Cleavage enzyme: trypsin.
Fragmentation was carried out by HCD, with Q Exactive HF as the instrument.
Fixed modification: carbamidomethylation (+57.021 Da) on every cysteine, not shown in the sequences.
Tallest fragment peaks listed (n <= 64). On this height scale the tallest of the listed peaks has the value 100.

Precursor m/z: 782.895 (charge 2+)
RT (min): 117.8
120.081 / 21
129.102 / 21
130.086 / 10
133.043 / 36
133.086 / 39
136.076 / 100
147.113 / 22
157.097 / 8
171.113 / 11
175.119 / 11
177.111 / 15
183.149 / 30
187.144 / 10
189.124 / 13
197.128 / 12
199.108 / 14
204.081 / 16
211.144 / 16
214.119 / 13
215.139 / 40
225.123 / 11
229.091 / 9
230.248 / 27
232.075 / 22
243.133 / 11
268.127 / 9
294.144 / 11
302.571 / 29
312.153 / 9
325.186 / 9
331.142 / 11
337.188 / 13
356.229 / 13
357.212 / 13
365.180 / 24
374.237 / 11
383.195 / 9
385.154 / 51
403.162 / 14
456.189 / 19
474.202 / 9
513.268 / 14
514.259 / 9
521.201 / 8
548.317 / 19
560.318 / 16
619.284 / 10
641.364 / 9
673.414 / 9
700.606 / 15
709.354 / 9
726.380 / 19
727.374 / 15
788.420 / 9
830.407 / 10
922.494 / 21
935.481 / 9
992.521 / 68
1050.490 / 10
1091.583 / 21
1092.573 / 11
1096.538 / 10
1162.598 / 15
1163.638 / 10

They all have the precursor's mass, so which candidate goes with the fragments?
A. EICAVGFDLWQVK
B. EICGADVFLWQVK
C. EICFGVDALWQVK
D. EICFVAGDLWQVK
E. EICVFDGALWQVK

Answer: A (EICAVGFDLWQVK).

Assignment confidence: 0.99
Interpreted peaks: y8 at 992.521, b3-H2O at 385.154, a2 at 215.139, immonium C(cam) at 133.043, y1 at 147.113, y1-H2O at 129.102, y9 at 1091.583, immonium F at 120.081, b4-H2O at 456.189, y4 at 560.318, b3 at 403.162, y3-NH3 at 357.212, y3-H2O at 356.229, int. CAV at 331.142, b2-H2O at 225.123, b2 at 243.133, y3 at 374.237, y1-NH3 at 130.086, y5 at 673.414, y7 at 935.481, b4 at 474.202, y6 at 788.420